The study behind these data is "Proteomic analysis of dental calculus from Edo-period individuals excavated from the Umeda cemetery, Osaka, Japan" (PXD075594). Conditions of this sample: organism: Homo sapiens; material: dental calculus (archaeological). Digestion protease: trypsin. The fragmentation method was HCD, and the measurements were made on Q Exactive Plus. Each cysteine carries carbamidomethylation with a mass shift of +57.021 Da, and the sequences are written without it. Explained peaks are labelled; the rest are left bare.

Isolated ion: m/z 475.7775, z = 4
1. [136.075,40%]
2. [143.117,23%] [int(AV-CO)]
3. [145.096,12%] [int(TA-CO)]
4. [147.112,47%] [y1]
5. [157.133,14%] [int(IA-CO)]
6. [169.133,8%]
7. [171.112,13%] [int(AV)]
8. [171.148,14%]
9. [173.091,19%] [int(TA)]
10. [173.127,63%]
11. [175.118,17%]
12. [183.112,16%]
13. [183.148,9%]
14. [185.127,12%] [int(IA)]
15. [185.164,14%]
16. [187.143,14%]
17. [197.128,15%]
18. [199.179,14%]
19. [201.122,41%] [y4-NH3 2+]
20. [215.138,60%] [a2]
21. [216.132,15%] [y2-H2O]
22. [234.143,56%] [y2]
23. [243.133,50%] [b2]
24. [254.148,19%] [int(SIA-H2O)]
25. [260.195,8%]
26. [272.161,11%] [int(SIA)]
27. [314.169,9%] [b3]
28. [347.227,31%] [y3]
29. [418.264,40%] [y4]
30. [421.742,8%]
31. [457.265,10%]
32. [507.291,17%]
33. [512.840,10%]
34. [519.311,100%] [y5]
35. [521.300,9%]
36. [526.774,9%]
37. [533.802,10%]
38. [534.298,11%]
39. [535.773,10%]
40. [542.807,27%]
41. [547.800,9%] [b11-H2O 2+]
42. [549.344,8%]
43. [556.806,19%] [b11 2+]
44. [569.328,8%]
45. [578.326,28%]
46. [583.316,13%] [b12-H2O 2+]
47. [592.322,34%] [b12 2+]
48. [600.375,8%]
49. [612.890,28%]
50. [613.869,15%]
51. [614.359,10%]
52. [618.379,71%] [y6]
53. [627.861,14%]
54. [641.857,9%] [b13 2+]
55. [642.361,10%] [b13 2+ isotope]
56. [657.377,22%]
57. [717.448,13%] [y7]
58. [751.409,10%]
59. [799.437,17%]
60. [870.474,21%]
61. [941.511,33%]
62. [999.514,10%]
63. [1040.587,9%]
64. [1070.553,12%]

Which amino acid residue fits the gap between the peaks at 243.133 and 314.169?
Observed 71.036, residue mass 71.037, matched to alanine (A).

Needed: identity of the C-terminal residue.
Lysine (K)

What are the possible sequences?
{"LEAARKDGSIAAVVTALSK": "99%"}

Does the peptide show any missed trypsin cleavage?
It contains 2, located after R5 and K6.

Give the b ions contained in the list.
b2, b3, b11, b12 and b13.

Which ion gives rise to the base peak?
At m/z 519.311 the ion is y5, which denotes the last 5 residues (TALSK), charge 1+.

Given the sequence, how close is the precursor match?
Compared with the calculated m/z (475.7770), the error amounts to +1.0 ppm.